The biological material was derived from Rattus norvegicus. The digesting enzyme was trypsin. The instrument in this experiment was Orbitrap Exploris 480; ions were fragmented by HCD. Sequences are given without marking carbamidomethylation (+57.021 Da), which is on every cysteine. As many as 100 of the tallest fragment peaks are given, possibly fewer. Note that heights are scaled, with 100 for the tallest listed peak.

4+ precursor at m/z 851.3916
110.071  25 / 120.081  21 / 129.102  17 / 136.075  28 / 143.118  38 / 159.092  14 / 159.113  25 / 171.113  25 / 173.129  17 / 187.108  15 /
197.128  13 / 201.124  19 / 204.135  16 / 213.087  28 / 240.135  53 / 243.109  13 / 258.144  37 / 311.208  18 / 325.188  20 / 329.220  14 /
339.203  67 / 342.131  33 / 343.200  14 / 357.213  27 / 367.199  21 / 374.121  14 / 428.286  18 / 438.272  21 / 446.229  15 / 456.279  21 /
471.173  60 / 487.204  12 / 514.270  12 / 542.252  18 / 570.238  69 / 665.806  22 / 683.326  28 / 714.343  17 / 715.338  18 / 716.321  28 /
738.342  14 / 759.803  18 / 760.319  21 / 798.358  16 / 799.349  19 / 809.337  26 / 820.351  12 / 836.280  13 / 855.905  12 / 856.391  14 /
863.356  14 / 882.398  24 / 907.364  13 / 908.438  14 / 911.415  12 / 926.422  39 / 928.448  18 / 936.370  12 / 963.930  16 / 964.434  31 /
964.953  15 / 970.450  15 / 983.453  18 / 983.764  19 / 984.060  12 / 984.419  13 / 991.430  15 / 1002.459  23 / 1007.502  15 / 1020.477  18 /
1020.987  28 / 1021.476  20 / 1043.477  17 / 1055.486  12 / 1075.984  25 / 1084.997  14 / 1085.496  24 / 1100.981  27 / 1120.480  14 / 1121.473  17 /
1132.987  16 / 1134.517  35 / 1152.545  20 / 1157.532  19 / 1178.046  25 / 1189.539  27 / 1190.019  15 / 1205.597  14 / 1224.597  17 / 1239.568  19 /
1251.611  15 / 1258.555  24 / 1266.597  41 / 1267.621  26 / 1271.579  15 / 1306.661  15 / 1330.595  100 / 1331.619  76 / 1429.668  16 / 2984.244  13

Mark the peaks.
204.135 y2 | 367.199 y3 | 514.270 y4 | 716.321 y6 | 863.356 y7 | 991.430 y8 | 1120.480 y9 | 1330.595 y11 | 665.806 y11++ | 1429.668 y12 | 715.338 y12++ | 855.905 y15++ | 1132.987 y19++ | 1189.539 y20++ | 171.113 b2 | 258.144 b3 | 357.213 b4 | 456.279 b5 | 1085.496 b20++ | 129.102 y1-H2O | 187.108 y2-NH3 | 487.204 y8-H2O++ | 1266.597 y11-CH4SO | 911.415 y16-H2O++ | 1100.981 y19-CH4SO++ | 240.135 b3-H2O | 339.203 b4-H2O | 438.272 b5-H2O | 908.438 b9-H2O | 1007.502 b10-H2O | 143.118 a2 | 329.220 a4 | 428.286 a5 | 342.131 PDE internal | 374.121 DEE internal | 471.173 PDEE internal | 570.238 PDEEV internal | 683.326 PDEEVI internal | 110.071 H immonium | 120.081 F immonium | 136.075 Y immonium

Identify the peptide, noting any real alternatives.
GLSVVPDEEVIDM[Oxidation]YEGSHVPLEQM[Oxidation]SDFYGK [secure, 99%]